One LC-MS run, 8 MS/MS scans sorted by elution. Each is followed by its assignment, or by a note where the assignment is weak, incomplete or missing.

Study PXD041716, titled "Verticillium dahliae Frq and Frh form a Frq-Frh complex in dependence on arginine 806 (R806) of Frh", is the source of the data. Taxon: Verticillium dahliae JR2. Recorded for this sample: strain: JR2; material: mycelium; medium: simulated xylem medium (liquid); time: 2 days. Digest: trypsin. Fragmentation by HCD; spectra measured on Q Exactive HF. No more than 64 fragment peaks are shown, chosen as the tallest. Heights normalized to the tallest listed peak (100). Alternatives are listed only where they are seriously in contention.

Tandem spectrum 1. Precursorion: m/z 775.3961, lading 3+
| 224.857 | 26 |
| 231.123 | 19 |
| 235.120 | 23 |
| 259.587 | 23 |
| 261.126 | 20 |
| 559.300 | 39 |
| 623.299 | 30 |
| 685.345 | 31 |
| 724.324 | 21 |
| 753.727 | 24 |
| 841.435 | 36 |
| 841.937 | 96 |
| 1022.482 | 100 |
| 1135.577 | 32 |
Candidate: M[+15.9949]LDKHPSKPHIANLEEYQR picked at isotope +2 [0.90]
Bonds covered: 6 of 18; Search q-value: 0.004; Protein's organism: Verticillium dahliae; Order not shown by the fragments: M1-L2, D3-H5, P6-K8, P9-H10, A12-L14, E15-R19
Annotation:
y5: 724.324
y8 +ANL: 1022.482
y9 +I: 1135.577
y11^2 +PH: 685.345
y14^2 +PSK: 841.435
b2 +M[+15.9949]L: 261.126
b5-H2O: 623.299
internal HP: 235.120
y14^2 M+1: 841.937

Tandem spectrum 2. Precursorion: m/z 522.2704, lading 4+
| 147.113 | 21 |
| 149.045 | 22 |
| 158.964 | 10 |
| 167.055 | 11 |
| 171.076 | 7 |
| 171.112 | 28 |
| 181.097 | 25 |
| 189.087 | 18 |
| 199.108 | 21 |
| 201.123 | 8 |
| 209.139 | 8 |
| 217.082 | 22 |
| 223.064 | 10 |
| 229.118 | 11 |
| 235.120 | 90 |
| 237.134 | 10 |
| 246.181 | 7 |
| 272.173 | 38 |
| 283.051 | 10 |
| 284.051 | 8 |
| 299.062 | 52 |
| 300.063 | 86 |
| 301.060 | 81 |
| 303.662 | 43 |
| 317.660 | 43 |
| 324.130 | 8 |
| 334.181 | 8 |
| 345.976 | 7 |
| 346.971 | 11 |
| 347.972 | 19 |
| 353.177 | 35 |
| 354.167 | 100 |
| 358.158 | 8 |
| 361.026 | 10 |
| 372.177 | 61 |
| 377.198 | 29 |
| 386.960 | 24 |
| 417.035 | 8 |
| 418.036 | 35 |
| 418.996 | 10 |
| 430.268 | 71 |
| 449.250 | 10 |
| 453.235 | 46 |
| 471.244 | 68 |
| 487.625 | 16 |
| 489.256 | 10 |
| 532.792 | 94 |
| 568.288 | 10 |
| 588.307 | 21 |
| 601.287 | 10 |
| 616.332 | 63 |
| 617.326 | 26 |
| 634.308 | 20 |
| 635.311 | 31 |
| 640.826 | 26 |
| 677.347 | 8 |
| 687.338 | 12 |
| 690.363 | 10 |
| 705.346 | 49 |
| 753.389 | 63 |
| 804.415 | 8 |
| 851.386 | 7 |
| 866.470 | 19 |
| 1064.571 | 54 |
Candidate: HPHVYAVSEPTIHGEPSVK picked at isotope +2 [0.99]
Bonds covered: 13 of 18; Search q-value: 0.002; Order not shown by the fragments: H1-P2, S8-E9, P10-T11, G14-E15, P16-S17
Annotation:
y1 +K: 147.113
y2 +V: 246.181
y4 +PS: 430.268
y6 +GE: 616.332
y7 +H: 753.389
y7^2: 377.198
y8 +I: 866.470
y10 +PT: 1064.571
y10^2: 532.792
y12^2 +SE: 640.826
y13^2 +V: 690.363
y17^3: 617.326
b2 +HP: 235.120
b3 +H: 372.177
b4 +V: 471.244
b5 +Y: 634.308
b5^2: 317.660
b6 +A: 705.346
b6^2: 353.177
b7 +V: 804.415
y11-H2O^2: 588.307
b3-H2O: 354.167
b4-H2O: 453.235
b6-H2O: 687.338
a6: 677.347
internal AV: 171.112
internal PT-H2O: 181.097
internal SE-CO: 189.087
internal PT: 199.108
internal HV-CO: 209.139
internal SE: 217.082
internal HV: 237.134
internal HGE: 324.130
internal PTIH: 449.250
internal PHVYA: 568.288
internal PTIHGE: 635.311

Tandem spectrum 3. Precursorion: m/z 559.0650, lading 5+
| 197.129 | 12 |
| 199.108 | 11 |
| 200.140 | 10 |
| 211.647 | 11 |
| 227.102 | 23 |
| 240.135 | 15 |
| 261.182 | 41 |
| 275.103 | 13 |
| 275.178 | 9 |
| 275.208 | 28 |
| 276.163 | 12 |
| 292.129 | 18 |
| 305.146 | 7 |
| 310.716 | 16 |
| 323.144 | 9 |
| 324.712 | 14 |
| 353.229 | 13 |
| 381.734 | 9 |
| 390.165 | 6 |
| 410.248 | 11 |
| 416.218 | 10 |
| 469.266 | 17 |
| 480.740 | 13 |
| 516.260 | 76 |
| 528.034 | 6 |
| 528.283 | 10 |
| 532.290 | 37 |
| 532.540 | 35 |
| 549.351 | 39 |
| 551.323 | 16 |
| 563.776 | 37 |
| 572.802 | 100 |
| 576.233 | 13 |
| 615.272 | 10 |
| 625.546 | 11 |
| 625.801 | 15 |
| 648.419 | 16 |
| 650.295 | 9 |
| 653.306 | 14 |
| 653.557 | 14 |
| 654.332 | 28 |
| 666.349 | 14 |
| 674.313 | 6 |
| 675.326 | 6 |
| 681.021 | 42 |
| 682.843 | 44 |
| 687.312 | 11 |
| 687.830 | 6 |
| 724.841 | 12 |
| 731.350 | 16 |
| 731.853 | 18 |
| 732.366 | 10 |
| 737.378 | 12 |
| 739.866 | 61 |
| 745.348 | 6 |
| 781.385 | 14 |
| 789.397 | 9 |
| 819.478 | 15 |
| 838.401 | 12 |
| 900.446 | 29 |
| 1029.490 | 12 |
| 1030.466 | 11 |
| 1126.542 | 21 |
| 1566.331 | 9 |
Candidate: YQGYHESIHNIANHPEYADFEKK picked at isotope +1 [0.99]
Bonds covered: 11 of 22; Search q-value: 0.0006; Protein's organism: Verticillium dahliae; Order not shown by the fragments: Y1-Q2, G3-H9, A12-H14, F20-E21
Annotation:
y2 +KK: 275.208
y4 +FE: 551.323
y4^2: 276.163
y5 +D: 666.349
y6 +A: 737.378
y7 +Y: 900.446
y8 +E: 1029.490
y9 +P: 1126.542
y9^2: 563.776
y12^2 +ANH: 724.841
y13^2 +I: 781.385
y14^2 +N: 838.401
b2 +YQ: 292.129
b10^2: 615.272
b2-NH3: 275.103
internal ANH: 323.144
internal PEY: 390.165
internal PEYAD: 576.233

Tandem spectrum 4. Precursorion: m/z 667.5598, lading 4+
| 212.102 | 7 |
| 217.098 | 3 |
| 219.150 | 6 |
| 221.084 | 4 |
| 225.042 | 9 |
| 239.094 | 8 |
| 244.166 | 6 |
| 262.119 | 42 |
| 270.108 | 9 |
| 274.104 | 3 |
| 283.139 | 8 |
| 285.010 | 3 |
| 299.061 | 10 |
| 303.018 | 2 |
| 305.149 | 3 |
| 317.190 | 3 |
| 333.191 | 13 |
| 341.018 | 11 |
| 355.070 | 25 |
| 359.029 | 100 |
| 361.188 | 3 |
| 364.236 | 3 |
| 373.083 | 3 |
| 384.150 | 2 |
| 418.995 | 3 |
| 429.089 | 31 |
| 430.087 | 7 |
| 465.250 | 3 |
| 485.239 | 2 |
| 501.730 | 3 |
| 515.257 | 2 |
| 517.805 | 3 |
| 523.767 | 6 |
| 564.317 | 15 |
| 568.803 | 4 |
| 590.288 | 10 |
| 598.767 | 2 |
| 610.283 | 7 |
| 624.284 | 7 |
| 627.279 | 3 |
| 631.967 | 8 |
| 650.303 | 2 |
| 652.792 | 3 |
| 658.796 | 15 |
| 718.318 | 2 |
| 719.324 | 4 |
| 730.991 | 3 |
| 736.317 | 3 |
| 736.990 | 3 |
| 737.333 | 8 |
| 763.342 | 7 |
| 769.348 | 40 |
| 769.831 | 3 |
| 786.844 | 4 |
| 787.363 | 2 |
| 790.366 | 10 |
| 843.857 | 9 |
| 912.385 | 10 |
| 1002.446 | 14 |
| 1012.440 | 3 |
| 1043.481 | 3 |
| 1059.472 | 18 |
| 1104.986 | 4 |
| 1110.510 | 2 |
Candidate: GGFVPGGASLHNTMSGHGPDAESGEAAR picked at isotope +1 [0.99]
Bonds covered: 17 of 27; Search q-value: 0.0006; Order not shown by the fragments: G1-F3, G7-A8, S9-L10, M14-S15, P19-D20, S23-E25, A26-R28
Annotation:
y3 +AAR: 317.190
y6 +SGE: 590.288
y7 +E: 719.324
y8 +A: 790.366
y10 +PD: 1002.446
y10^2: 501.730
y11 +G: 1059.472
y12^2 +H: 598.767
y13^2 +G: 627.279
y15^2 +MS: 736.317
y16^2 +T: 786.844
y17^2 +N: 843.857
y18^2 +H: 912.385
y20^2 +SL: 1012.440
y23^2 +GGA: 1104.986
y23^3: 736.990
y24^3 +P: 769.348
b3 +GGF: 262.119
b4 +V: 361.188
b6 +PG: 515.257
y5-H2O: 485.239
a4: 333.191
internal PGG: 212.102
internal GPD: 270.108
internal ESG: 274.104
internal PGGA: 283.139

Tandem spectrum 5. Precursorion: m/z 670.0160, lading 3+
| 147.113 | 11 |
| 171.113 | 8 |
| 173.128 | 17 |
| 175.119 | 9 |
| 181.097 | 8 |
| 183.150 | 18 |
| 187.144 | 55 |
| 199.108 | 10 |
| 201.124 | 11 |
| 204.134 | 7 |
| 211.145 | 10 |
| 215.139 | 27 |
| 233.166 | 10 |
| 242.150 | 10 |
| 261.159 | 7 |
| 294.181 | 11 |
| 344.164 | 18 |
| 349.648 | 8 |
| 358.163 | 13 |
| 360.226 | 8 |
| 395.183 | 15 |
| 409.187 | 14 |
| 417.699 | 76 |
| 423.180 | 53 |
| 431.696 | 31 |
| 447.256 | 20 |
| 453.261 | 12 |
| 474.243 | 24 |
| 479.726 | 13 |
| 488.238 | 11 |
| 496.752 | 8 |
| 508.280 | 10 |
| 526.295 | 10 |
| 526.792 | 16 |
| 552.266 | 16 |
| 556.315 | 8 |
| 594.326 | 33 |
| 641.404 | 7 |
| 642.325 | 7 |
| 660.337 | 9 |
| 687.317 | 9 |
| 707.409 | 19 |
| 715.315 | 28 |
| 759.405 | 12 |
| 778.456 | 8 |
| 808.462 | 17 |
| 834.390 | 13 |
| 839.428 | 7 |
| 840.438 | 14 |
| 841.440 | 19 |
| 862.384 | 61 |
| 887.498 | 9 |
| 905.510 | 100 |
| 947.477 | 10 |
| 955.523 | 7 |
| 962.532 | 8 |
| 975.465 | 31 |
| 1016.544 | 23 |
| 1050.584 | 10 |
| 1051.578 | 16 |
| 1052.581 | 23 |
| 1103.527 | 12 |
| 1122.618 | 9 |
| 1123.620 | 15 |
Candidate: [+57.0215]-HGDKGYFIQPTIFSNVK [0.45]; else HGDK[+57.0215]GYFIQPTIFSNVK [0.15]; else H[+57.0215]GDKGYFIQPTIFSNVK [0.10]
Annotation under the best match:
y1 +K: 147.113
y3 +NV: 360.226
y4 +S: 447.256
y5 +F: 594.326
y6 +I: 707.409
y7 +T: 808.462
y8 +P: 905.510
y8^2: 453.261
b6: 715.315
b6^2: 358.163
b7 +F: 862.384
b7^2: 431.696
b8 +I: 975.465
b8^2: 488.238
b9 +Q: 1103.527
b9^2: 552.266
y8-H2O: 887.498
y9-NH3: 1016.544
y9-H2O^2: 508.280
b6-NH3^2: 349.648
b7-NH3^2: 423.180
b8-NH3^2: 479.726
a6: 687.317
a7: 834.390
a8: 947.477
internal PT-CO: 171.113
internal PT-H2O: 181.097
internal TI-CO: 187.144
internal PT: 199.108
internal TI: 215.139
internal FI-CO: 233.166
internal IQ: 242.150
internal FI: 261.159
internal PTIFSN: 660.337

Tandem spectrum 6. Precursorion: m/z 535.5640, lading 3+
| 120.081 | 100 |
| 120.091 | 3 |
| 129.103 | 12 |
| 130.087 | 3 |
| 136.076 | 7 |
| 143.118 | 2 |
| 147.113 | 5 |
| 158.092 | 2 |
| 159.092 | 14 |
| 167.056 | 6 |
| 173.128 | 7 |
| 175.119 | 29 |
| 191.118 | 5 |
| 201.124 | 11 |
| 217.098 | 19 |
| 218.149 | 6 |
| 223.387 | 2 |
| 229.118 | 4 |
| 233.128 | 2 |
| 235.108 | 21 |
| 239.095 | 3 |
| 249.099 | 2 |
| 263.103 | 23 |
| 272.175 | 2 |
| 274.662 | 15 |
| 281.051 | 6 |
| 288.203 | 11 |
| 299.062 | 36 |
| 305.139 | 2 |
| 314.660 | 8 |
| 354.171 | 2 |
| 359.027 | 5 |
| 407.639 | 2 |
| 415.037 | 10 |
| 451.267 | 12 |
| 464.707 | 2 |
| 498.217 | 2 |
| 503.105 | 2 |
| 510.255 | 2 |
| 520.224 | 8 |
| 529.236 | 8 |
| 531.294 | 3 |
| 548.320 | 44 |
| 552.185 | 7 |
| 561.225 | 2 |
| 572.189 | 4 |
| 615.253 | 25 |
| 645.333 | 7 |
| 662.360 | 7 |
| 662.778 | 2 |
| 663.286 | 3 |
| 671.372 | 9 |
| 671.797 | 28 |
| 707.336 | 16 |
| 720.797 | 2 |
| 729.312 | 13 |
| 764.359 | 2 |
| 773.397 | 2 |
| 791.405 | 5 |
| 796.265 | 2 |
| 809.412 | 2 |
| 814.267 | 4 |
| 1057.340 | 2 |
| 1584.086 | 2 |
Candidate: FDIGDEDENPYIR with a sodium ion in place of a proton (+21.982 Da); the site is not settled [0.90]
Annotation:
y1 +R: 175.119
y2 +I: 288.203
y3 +Y: 451.267
y4 +P: 548.320
y4^2: 274.662
y5 +N: 662.360
y6 +E: 791.405
y7^2 +D[+21.9819]: 464.707
y8^2 +E: 529.236
y10^2 +GD: 615.253
y11^2 +I: 671.797
y12^2 +D: 729.312
b2 +FD: 263.103
y1-NH3: 158.092
y4-NH3: 531.294
y5-NH3: 645.333
y6-H2O: 773.397
y8-H2O^2: 520.224
y11-NH3^2: 663.286
y12-NH3^2: 720.797
a2: 235.108
internal DI-CO: 201.124
internal DI: 229.118
immonium F: 120.081
immonium Y: 136.076

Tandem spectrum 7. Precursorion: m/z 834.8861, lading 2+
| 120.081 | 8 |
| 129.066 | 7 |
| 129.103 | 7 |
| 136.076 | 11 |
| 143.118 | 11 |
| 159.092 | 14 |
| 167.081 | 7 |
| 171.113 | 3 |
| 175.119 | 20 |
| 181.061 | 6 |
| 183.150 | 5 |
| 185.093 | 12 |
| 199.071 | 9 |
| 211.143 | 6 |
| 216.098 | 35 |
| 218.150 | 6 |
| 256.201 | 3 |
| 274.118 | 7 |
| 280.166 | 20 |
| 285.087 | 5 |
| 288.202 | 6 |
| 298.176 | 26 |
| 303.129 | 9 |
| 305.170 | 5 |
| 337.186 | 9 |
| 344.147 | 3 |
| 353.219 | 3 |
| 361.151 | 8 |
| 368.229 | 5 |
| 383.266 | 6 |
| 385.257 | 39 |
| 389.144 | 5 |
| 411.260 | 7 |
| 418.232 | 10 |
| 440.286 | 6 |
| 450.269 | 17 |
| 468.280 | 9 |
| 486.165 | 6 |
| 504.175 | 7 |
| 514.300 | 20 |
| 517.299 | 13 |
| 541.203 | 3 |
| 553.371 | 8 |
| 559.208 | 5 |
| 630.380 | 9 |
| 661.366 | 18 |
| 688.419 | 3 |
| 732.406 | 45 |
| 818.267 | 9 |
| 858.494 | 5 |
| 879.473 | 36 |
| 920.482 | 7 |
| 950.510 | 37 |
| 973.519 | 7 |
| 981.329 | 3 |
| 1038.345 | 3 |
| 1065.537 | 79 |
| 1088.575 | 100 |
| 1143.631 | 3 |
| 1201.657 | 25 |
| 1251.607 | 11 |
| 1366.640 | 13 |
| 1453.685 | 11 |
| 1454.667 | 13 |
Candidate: TNSN[+0.9840]WDAFAFEPIR [0.99]
Bonds covered: 12 of 13; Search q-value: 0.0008; Protein's organism: Verticillium dahliae; Order not shown by the fragments: T1-N2
Annotation:
y1 +R: 175.119
y2 +I: 288.202
y3 +P: 385.257
y4 +E: 514.300
y5 +F: 661.366
y6 +A: 732.406
y7 +F: 879.473
y8 +A: 950.510
y9 +D: 1065.537
y10 +W: 1251.607
y11 +N[+0.9840]: 1366.640
y12 +S: 1453.685
b2 +TN: 216.098
b3 +S: 303.129
y3-NH3: 368.229
b2-NH3: 199.071
internal PI-CO: 183.150
internal PI: 211.143
internal SN[+0.9840]W: 389.144
internal SN[+0.9840]WD: 504.175
immonium F: 120.081
immonium W: 159.092

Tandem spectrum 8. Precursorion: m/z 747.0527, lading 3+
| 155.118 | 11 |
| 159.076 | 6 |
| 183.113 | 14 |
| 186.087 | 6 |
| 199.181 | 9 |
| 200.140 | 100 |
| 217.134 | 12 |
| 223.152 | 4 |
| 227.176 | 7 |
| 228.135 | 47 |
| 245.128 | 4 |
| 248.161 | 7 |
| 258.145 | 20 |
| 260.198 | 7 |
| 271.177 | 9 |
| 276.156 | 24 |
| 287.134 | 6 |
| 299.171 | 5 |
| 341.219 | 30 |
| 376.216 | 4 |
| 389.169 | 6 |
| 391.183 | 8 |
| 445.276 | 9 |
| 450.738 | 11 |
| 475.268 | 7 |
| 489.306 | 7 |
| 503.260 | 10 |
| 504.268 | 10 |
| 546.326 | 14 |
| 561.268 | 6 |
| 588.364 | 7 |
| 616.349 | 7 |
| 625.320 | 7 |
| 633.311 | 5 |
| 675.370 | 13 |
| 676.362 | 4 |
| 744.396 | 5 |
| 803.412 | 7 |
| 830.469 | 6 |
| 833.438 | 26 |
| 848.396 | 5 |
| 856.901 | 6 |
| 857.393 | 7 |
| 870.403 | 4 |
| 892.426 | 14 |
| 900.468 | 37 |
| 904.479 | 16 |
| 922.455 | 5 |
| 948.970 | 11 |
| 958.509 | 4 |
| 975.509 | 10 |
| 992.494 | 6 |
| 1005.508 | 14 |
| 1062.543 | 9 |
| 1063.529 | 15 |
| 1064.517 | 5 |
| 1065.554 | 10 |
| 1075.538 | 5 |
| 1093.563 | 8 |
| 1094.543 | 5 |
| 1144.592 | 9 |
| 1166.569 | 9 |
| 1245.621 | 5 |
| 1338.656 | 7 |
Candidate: AGGIGFIGAGFDLSAASAETGQLK picked at isotope +1 [0.99]
Bonds covered: 14 of 23; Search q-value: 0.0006; Protein's organism: Verticillium dahliae; Order not shown by the fragments: A1-G3, G5-F6, G8-A9, G10-D12, S17-A18, G21-Q22, L23-K24
Annotation:
y2 +LK: 260.198
y4 +GQ: 445.276
y5 +T: 546.326
y6 +E: 675.370
y8 +SA: 833.438
y9 +A: 904.479
y10 +A: 975.509
y11 +S: 1062.543
b3 +AGG: 186.087
b4 +I: 299.171
b6 +GF: 503.260
b7 +I: 616.349
b9 +GA: 744.396
b12 +GFD: 1063.529
y23-NH3^2: 1075.538
b14-H2O: 1245.621
a4: 271.177
a6: 475.268
internal GGI: 228.135
internal TGQ: 287.134
internal SAET: 389.169
b6 M+1: 504.268